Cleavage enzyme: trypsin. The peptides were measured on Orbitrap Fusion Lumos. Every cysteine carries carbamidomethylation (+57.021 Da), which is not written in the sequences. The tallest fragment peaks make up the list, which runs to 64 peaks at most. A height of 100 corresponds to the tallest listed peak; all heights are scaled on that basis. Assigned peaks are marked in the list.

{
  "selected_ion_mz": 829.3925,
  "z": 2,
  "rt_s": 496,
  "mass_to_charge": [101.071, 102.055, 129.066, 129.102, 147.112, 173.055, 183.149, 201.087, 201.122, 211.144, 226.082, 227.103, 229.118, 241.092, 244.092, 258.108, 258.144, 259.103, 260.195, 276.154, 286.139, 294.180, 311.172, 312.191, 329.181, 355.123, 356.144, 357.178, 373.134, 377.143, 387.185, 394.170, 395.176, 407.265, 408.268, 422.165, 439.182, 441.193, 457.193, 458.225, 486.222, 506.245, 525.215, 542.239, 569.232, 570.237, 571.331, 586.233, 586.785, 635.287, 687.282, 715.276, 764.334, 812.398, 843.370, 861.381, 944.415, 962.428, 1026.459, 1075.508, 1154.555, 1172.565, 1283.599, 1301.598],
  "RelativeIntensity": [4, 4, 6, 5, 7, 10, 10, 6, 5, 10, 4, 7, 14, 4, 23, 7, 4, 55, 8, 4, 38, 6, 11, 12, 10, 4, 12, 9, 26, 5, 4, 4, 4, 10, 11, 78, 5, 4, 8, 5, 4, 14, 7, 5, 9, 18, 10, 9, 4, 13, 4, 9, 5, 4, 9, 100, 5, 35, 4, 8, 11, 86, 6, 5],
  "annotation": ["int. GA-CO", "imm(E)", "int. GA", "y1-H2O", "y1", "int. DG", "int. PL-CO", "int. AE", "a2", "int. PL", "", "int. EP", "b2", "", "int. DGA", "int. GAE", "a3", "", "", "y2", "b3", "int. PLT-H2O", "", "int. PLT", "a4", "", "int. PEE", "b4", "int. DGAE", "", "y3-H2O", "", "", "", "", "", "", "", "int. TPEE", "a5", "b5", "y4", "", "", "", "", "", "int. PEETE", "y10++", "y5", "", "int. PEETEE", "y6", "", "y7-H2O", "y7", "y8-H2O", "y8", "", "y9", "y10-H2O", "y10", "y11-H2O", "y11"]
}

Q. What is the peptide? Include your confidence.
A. IDGAEPLTPEETEEK (confidence 99%)

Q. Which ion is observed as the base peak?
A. The peak at m/z 861.381 comes from y7, that is, the last 7 residues (PEETEEK), charge 1+.